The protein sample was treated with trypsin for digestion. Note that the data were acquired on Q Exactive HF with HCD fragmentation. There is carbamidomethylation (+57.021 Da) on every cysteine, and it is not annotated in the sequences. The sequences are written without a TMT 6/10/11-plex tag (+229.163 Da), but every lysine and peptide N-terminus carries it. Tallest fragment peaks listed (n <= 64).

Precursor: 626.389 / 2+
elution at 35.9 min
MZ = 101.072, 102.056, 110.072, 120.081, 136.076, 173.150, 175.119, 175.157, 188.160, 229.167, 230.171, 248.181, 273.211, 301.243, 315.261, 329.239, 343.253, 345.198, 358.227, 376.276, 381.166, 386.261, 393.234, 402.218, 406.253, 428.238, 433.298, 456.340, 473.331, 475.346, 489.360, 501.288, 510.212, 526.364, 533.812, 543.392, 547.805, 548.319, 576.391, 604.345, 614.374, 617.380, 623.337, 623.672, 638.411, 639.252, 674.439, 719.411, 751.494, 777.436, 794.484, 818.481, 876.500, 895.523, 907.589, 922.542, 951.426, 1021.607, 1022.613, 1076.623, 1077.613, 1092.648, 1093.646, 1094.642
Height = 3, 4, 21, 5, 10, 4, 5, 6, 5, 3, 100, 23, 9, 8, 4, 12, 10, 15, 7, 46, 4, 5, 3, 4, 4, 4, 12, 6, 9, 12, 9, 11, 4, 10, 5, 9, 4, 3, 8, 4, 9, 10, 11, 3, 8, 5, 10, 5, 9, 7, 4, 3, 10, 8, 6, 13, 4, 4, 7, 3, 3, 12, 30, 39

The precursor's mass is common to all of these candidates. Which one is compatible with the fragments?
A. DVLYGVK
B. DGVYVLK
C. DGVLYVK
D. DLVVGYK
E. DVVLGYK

Option C. Matching b and y ions: 6 for A, 8 for B, 11 for C, 5 for D and 4 for E.

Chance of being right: 0.99
Peak identities: 136.076 imm Y, 230.171 cleaved tag, 345.198 b1, 376.276 y1, 402.218 b2, 475.346 y2, 501.288 b3, 614.374 b4, 617.380 prec-H2O++, 638.411 y3, 751.494 y4, 777.436 b5, 876.500 b6, 907.589 y6